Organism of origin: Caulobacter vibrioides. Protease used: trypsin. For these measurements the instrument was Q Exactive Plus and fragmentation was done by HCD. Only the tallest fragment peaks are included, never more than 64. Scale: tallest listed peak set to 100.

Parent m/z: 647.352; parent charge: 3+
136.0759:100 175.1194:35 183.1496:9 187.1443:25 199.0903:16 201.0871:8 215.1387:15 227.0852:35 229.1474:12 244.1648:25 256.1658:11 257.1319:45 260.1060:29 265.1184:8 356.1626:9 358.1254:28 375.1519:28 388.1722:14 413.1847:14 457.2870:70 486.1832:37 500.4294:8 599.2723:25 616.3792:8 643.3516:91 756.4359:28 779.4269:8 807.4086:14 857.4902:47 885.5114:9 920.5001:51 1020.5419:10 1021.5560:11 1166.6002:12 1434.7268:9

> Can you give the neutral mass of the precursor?
That works out to 1939.034 Da: (m/z − 1.00728) × 3.

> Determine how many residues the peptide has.
Residue count: 17.

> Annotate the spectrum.
mz,ion
175.1194,y1
457.2870,y4
229.1474,y4^2+
643.3516,y6
756.4359,y7
857.4902,y8
1020.5419,y9
1434.7268,y12
256.1658,b3
807.4086,b7
920.5001,b8
1166.6002,b10-H2O
187.1443,internal-TI-CO
215.1387,internal-TI
265.1184,internal-YT
136.0759,imm. Y

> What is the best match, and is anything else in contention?
AAIIHDWLYTIGEPGKR - confident

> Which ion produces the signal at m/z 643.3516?
m/z 643.3516 is identified as y6, representing the last 6 residues (GEPGKR), charge 1+.

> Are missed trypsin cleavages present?
The missed-cleavage count is 1, with no cut after K16.